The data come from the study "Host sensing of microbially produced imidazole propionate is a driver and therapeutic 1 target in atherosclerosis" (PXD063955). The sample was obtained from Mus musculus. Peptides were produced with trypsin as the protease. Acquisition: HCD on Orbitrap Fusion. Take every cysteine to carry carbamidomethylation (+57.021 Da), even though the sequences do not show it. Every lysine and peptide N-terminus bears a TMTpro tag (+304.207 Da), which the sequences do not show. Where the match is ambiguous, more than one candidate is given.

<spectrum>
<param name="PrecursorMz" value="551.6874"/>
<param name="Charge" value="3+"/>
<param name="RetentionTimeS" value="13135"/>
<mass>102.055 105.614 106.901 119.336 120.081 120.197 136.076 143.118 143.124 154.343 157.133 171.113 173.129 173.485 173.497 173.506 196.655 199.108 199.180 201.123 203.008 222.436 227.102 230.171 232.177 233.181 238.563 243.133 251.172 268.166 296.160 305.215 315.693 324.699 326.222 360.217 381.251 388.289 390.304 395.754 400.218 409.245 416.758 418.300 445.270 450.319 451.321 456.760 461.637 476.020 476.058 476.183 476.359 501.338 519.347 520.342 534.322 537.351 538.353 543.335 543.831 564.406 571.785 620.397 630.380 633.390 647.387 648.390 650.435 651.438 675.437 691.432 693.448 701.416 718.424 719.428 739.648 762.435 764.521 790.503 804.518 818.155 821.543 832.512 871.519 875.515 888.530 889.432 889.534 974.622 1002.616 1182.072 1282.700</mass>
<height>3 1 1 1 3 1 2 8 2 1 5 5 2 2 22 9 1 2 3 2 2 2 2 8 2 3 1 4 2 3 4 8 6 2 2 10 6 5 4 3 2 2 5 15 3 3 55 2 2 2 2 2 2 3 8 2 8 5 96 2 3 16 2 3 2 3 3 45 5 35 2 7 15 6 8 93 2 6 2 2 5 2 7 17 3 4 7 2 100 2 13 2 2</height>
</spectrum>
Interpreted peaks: 451.321 y1 | 538.353 y2 | 651.438 y3 | 326.222 y3^2 | 764.521 y4 | 821.543 y5 | 418.300 b1 | 519.347 b2 | 648.390 b3 | 719.428 b4 | 832.512 b5 | 889.534 b6 | 1002.616 b7 | 520.342 y2-H2O | 804.518 y5-NH3 | 501.338 b2-H2O | 630.380 b3-H2O | 701.416 b4-H2O | 871.519 b6-H2O | 390.304 a1 | 620.397 a3 | 691.432 a4 | 974.622 a7 | 143.118 internal-IG-CO | 171.113 internal-IG | 173.129 internal-IS-CO | 201.123 internal-IS | 102.055 E immonium | 305.215 whole tag
Hits:
1) ITEAIGIISK, probability 99%
Molecular formula: C63[13C]14H135N13[15N]4O21
Mass error: +2.1 ppm
Explained intensity: 69%
Backbone bonds with an ion: 9 of 9
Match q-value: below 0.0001
Neutral mass: 1652.040 Da
Order taken from the database: none